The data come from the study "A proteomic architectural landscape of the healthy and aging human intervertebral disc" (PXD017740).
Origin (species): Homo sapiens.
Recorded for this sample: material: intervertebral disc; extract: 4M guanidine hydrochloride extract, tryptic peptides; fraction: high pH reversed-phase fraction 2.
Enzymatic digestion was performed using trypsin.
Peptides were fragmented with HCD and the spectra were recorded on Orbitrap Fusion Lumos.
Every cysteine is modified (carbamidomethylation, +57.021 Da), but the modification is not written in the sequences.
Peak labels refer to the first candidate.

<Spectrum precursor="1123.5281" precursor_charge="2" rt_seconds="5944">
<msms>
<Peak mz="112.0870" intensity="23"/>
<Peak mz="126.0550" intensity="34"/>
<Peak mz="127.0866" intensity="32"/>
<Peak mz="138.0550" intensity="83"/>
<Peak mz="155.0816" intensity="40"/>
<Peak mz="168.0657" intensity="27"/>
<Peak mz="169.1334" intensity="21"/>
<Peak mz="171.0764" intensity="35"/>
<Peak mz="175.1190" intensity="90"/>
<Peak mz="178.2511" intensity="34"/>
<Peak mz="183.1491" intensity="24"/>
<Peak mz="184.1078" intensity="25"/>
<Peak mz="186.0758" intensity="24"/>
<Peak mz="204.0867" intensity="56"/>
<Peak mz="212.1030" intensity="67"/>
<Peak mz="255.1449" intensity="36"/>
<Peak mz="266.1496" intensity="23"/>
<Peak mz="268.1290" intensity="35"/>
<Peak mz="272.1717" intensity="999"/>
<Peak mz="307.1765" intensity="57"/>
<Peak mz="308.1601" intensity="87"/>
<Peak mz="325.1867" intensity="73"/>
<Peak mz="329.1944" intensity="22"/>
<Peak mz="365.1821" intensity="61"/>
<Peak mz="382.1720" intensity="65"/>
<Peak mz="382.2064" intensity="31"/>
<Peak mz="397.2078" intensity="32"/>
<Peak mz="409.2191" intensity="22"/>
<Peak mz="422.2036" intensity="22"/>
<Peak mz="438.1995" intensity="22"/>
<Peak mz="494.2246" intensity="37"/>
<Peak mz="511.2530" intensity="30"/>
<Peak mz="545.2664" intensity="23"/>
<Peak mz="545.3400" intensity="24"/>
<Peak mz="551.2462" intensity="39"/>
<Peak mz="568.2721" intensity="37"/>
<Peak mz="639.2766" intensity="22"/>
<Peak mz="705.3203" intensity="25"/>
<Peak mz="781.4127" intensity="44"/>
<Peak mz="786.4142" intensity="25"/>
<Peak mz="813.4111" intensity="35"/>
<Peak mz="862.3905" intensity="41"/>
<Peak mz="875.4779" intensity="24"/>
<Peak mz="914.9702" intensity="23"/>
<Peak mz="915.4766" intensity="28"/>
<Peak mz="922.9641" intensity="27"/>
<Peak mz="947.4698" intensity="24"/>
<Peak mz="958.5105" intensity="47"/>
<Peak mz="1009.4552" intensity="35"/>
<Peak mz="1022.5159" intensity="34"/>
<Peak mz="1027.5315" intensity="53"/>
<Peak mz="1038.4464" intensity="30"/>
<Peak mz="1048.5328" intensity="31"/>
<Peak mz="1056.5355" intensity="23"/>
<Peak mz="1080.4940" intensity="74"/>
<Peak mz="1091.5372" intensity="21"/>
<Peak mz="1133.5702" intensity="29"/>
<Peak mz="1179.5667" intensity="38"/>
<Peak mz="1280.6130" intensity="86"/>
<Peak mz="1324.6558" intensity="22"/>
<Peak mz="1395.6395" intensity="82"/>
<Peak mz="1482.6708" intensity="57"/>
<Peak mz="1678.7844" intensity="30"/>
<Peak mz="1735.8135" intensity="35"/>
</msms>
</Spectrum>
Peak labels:
* 175.1190 = y1 +R
* 272.1717 = y2 +P
* 545.2664 = y5 +SAD
* 862.3905 = y8 +STE
* 1009.4552 = y9 +F
* 1080.4940 = y10 +A
* 1179.5667 = y11 +V
* 1280.6130 = y12 +T
* 1395.6395 = y13 +N(deam)
* 1482.6708 = y14 +S
* 1678.7844 = y16 +PV
* 1735.8135 = y17 +G
* 212.1030 = b2 +NP
* 325.1867 = b3 +L
* 382.2064 = b4 +G
* 511.2530 = b5 +E
* 568.2721 = b6 +G
* 255.1449 = y2-NH3
* 307.1765 = b3-H2O
* 308.1601 = b3-NH3
* 365.1821 = b4-NH3
* 494.2246 = b5-NH3
* 551.2462 = b6-NH3
* 184.1078 = a2
* 127.0866 = int GP-CO
* 155.0816 = int GP
* 397.2078 = int PLGE
* 112.0870 = Imm-R-NH3
Sequence: NPLGEGPVSN(deam)TVAFSTESADPR
P(correct): 99%
Other possibilities: -
Calculated mass: 2245.0499 Da; Explained intensity: 67%; Bond coverage: 15 of 21; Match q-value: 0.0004; Organism: Homo sapiens